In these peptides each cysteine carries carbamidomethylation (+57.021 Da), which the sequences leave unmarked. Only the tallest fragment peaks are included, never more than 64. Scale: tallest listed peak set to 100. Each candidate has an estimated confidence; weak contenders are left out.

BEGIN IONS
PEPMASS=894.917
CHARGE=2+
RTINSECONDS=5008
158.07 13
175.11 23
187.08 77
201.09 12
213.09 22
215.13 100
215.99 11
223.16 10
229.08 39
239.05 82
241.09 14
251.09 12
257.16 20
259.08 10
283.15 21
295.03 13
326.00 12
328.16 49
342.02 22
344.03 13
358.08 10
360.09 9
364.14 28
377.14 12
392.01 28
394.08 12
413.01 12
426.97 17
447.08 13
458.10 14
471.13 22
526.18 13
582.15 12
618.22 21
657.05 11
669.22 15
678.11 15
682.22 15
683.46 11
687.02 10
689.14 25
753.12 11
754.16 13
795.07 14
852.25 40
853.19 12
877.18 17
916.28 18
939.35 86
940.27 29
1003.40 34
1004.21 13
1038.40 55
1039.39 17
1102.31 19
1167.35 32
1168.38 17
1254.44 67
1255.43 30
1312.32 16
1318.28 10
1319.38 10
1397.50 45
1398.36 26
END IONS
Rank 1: DVIE[Methyl]SEVSYACM[Oxidation]VTR
Confidence: 65%
Not ruled out: DVIESE[Methyl]VSYACM[Oxidation]VTR 15%; D[Methyl]VIESEVSYACM[Oxidation]VTR 5%
The doubt is over which residue is modified.
Observed mass: 1787.819 Da
Labelled peaks, assuming the first: 175.11 [y1]; 682.22 [y5]; 916.28 [y7]; 1003.40 [y8]; 215.13 [b2]; 328.16 [b3]; 471.13 [b4]; 158.07 [y1-NH3]; 259.08 [y2-NH3]; 669.22 [b6-H2O]; 187.08 [a2]; 1004.21 [y8 isotope]

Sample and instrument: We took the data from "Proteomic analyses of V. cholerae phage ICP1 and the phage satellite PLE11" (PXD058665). Species in the dataset: Vibrio cholerae O1 biovar El Tor str. N16961 and Vibrio phage ICP1_2006_E. Conditions of this sample: strain: ICP1_2006_Dha_E deltaCRISPR deltacas2-3; material: purified ICP1 virions; genotype: PLE-negative host; treatment: infection with ICP1_2006_Dha_E deltaCRISPR deltacas2-3 at MOI 2.5. Enzyme used for proteolysis: trypsin. The instrument was Orbitrap Fusion Lumos, and the fragmentation method was HCD. Expect fragment mass errors of up to 0.5 m/z.